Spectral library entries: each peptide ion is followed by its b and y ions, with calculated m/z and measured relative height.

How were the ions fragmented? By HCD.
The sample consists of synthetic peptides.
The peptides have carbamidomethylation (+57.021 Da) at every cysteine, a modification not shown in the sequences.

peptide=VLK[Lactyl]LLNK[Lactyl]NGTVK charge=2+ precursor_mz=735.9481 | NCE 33
pic 147.1128 / 26 "y1+"
pic 213.1598 / 20 "b2+"
pic 246.1812 / 6 "y2+"
pic 347.2289 / 6 "y3+"
pic 404.2504 / 13 "y4+"
pic 413.2758 / 89 "b3+"
pic 518.2933 / 25 "y5+"
pic 526.3599 / 8 "b4+"
pic 629.8719 / 10 "y10++"
pic 639.4440 / 4 "b5+"
pic 718.4094 / 23 "y6+"
pic 832.4523 / 60 "y7+"
pic 945.5364 / 100 "y8+"
pic 1058.6205 / 96 "y9+"
pic 1258.7366 / 38 "y10+"

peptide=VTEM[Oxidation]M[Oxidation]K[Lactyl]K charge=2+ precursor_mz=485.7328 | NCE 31
pic 147.1128 / 20 "y1+"
pic 201.1234 / 82 "b2+"
pic 321.1535 / 2 "y4++"
pic 330.1660 / 3 "b3+"
pic 347.2289 / 15 "y2+"
pic 385.6748 / 8 "y5++"
pic 436.1986 / 58 "y6++"
pic 494.2643 / 20 "y3+"
pic 624.2368 / 8 "b5+"
pic 641.2997 / 40 "y4+"
pic 770.3423 / 100 "y5+"
pic 871.3900 / 75 "y6+"

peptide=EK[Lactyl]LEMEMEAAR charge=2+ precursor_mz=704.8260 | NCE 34
pic 175.1190 / 15 "y1+"
pic 246.1561 / 5 "y2+"
pic 317.1932 / 16 "y3+"
pic 330.1660 / 33 "b2+"
pic 443.2500 / 10 "b3+"
pic 446.2358 / 10 "y4+"
pic 572.2926 / 2 "b4+"
pic 577.2762 / 32 "y5+"
pic 640.3047 / 1 "y10++"
pic 706.3188 / 33 "y6+"
pic 837.3593 / 67 "y7+"
pic 966.4019 / 81 "y8+"
pic 1079.4860 / 100 "y9+"
pic 1279.6021 / 1 "y10+"

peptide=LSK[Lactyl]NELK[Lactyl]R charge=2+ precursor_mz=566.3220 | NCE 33
pic 175.1190 / 34 "y1+"
pic 201.1234 / 21 "b2+"
pic 258.1448 / 2 "b4++"
pic 375.2350 / 15 "y2+"
pic 401.2395 / 3 "b3+"
pic 466.2640 / 17 "y6++"
pic 488.3191 / 23 "y3+"
pic 509.7800 / 11 "y7++"
pic 515.2824 / 2 "b4+"
pic 617.3617 / 31 "y4+"
pic 644.3250 / 2 "b5+"
pic 731.4046 / 100 "y5+"
pic 757.4091 / 4 "b6+"
pic 931.5207 / 45 "y6+"
pic 1018.5527 / 56 "y7+"

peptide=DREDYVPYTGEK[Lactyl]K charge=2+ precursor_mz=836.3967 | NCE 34
pic 147.1128 / 21 "y1+"
pic 272.1353 / 4 "b2+"
pic 347.2289 / 75 "y2+"
pic 401.1779 / 16 "b3+"
pic 438.1983 / 3 "b7++"
pic 476.2715 / 6 "y3+"
pic 516.2049 / 49 "b4+"
pic 533.2930 / 27 "y4+"
pic 634.3406 / 26 "y5+"
pic 679.2682 / 42 "b5+"
pic 778.3366 / 100 "b6+"
pic 778.8832 / 16 "y12++"
pic 797.4039 / 9 "y6+"
pic 875.3893 / 4 "b7+"
pic 894.4567 / 84 "y7+"
pic 993.5251 / 6 "y8+"
pic 1038.4528 / 19 "b8+"
pic 1139.5004 / 14 "b9+"
pic 1156.5885 / 9 "y9+"
pic 1196.5219 / 13 "b10+"
pic 1271.6154 / 3 "y10+"
pic 1325.5645 / 56 "b11+"
pic 1400.6580 / 2 "y11+"
pic 1525.6805 / 13 "b12+"

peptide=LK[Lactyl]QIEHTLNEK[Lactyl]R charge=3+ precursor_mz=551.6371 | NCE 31
pic 175.1190 / 54 "y1+"
pic 309.6639 / 3 "y4++"
pic 314.2074 / 91 "b2+"
pic 342.7000 / 2 "b5++"
pic 375.2350 / 45 "y2+"
pic 411.2294 / 23 "b6++"
pic 416.7298 / 1 "y6++"
pic 442.2660 / 33 "b3+"
pic 461.7533 / 14 "b7++"
pic 485.2592 / 40 "y7++"
pic 504.2776 / 23 "y3+"
pic 549.7805 / 20 "y8++"
pic 555.3501 / 6 "b4+"
pic 575.3168 / 3 "b9++"
pic 606.3226 / 37 "y9++"
pic 618.3206 / 74 "y4+"
pic 639.8381 / 3 "b10++"
pic 670.3519 / 84 "y10++"
pic 684.3926 / 12 "b5+"
pic 731.4046 / 56 "y5+"
pic 770.4099 / 100 "y11++"
pic 821.4516 / 6 "b6+"
pic 832.4523 / 86 "y6+"
pic 922.4993 / 3 "b7+"
pic 969.5112 / 34 "y7+"
pic 1035.5834 / 1 "b8+"
pic 1098.5538 / 26 "y8+"
pic 1149.6262 / 1 "b9+"
pic 1211.6378 / 7 "y9+"
pic 1339.6964 / 1 "y10+"

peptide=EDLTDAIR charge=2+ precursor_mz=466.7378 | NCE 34
pic 175.1190 / 100 "y1+"
pic 245.0768 / 15 "b2+"
pic 288.2030 / 16 "y2+"
pic 358.1609 / 6 "b3+"
pic 359.2401 / 16 "y3+"
pic 459.2086 / 9 "b4+"
pic 688.3988 / 6 "y6+"

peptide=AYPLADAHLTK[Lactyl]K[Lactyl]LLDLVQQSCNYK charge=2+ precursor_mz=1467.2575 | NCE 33
pic 235.1077 / 30 "b2+"
pic 332.1605 / 50 "b3+"
pic 424.2191 / 58 "y3+"
pic 727.3879 / 32 "b12++"
pic 839.4046 / 93 "b8+"
pic 840.9349 / 35 "y13++"
pic 952.4887 / 100 "b9+"
pic 1053.5364 / 50 "b10+"
pic 1253.6525 / 53 "b11+"
pic 1453.7686 / 95 "b12+"
pic 1566.8527 / 34 "b13+"
pic 1794.9636 / 62 "b15+"